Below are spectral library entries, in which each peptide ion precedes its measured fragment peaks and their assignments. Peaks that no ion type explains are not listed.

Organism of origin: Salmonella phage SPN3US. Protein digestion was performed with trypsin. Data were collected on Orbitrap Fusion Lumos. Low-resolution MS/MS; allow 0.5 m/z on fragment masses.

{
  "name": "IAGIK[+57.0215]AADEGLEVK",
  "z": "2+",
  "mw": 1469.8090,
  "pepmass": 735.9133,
  "peak_mz": [129.06, 147.07, 157.14, 185.08, 242.09, 246.16, 327.22, 357.16, 375.22, 492.21, 545.37, 558.87, 611.29, 643.79, 674.36, 679.39, 726.75, 789.32, 797.30, 860.34, 931.41, 983.42, 1116.50],
  "int": [722, 631, 357, 698, 1000, 765, 462, 286, 221, 261, 272, 533, 192, 328, 382, 406, 184, 197, 205, 347, 864, 300, 344],
  "ion": ["y1-H2O", "y1", "a2", "b2", "b3", "y2", "a4", "y3-H2O", "y3", "b10²⁺", "y5", "y10²⁺", "b6", "y12²⁺", "y6", "y13²⁺", "prec-H2O²⁺", "y7", "b8", "y8", "y9", "b10", "y10"]
}
Estimated confidence: strong

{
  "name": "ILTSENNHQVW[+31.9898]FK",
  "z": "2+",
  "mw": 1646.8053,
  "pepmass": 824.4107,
  "peak_mz": [129.14, 147.15, 199.21, 227.16, 294.18, 495.21, 512.17, 611.33, 660.66, 711.44, 722.37, 739.27, 815.56, 876.35, 892.38, 990.42, 1421.51],
  "int": [406, 419, 1000, 537, 312, 310, 298, 172, 149, 256, 161, 215, 157, 245, 82, 149, 120],
  "ion": ["y1-H2O", "y1", "a2", "b2", "y2", "y3-NH3", "y3", "y4", "y10²⁺", "y11²⁺", "y5-NH3", "y5", "prec-H2O²⁺", "y6", "b8-NH3", "y7", "y11"]
}
Estimated confidence: strong

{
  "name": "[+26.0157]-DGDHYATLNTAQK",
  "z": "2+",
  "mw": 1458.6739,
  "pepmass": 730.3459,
  "peak_mz": [110.10, 147.17, 257.25, 275.25, 314.23, 328.24, 346.23, 423.19, 447.36, 451.17, 561.32, 573.81, 586.23, 614.18, 659.85, 685.29, 721.30, 768.27, 775.34, 786.27, 846.41, 899.33, 1009.42, 1013.30],
  "int": [799, 448, 453, 391, 197, 527, 369, 507, 312, 1000, 225, 261, 226, 668, 276, 451, 161, 373, 329, 317, 713, 217, 545, 305],
  "ion": ["imm(H)", "y1", "y2-H2O", "y2", "b3", "y3-H2O", "y3", "a4", "y4", "b4", "y5", "y10²⁺", "a5", "b5", "y12²⁺", "b6", "prec-H2O²⁺", "b7-H2O", "y7", "b7", "y8", "b8", "y9", "b9"]
}
Estimated confidence: strong